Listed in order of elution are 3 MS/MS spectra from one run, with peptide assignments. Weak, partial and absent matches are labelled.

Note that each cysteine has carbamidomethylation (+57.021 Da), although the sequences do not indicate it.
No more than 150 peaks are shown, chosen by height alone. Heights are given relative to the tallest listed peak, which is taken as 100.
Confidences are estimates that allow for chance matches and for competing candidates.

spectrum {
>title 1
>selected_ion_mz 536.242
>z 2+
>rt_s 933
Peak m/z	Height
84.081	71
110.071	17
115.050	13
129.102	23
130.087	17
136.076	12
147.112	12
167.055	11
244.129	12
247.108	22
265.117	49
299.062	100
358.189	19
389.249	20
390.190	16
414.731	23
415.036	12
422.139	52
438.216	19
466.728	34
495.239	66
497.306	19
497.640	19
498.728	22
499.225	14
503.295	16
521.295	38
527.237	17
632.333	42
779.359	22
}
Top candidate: EYM[+15.9949]ENK[+114.0429]K
Assignment confidence: 95%
PTMs: oxidation on M3 and a diglycine remnant of ubiquitin on K6
Chemical formula: C44H70N12O17S
Backbone bonds with an ion: 5 of 6
Protein's organism: Mus musculus
Peak assignments:
- 147.112: y1 +K
- 389.249: y2 +K[+114.0429]
- 503.295: y3 +N
- 632.333: y4 +E
- 779.359: y5 +M[+15.9949]
- 390.190: y5++
- 129.102: y1-H2O
- 130.087: y1-NH3
- 358.189: y5-CH4SO++
- 422.139: b3-H2O
- 265.117: a2
- 527.237: parent-H2O++
- 84.081: immonium K-NH3
- 136.076: immonium Y

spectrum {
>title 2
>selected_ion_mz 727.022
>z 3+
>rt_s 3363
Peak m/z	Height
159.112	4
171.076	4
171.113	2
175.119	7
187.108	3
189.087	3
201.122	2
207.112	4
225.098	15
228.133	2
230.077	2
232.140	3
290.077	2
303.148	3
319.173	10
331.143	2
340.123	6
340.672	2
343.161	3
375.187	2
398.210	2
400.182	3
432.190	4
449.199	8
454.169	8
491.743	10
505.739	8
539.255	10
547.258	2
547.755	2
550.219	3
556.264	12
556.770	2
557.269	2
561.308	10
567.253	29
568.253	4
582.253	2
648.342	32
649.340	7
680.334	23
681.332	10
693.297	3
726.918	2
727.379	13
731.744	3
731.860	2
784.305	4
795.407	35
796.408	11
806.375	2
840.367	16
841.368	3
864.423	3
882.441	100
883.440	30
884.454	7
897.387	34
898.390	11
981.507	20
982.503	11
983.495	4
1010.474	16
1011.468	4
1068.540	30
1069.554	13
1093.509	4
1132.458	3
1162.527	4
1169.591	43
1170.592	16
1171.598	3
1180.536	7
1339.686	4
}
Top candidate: unidentified

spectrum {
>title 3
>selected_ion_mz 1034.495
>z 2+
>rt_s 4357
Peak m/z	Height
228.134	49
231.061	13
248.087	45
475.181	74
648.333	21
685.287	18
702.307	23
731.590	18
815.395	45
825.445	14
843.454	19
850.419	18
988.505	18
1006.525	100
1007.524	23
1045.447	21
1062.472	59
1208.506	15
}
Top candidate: GVTTK[+114.0429]ELYPDFDLNLND
Assignment confidence: 60%
Lower-ranked matches: something unlisted (confidence 40%)
Peak assignments:
- 248.087: y2 +ND
- 1062.472: y9
- 843.454: b7
- 1006.525: b8 +Y
- 231.061: y2-NH3
- 1045.447: y9-NH3
- 1208.506: y10-NH3
- 825.445: b7-H2O
- 988.505: b8-H2O
- 228.134: internal LN
- 475.181: internal PDFD
- 648.333: internal K[+114.0429]ELY
- 702.307: internal PDFDLN
- 1007.524: b8 isotope

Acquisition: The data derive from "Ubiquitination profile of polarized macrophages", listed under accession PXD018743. Sample organism: Mus musculus. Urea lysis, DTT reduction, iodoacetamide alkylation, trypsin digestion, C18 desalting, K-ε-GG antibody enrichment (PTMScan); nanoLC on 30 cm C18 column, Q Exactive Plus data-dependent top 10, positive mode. The sample: material: macrophages; treatment: vehicle (PBS); extract: K-ε-GG ubiquitin remnant peptide enrichment. The peptides result from digestion with trypsin. The experiment used HCD for fragmentation.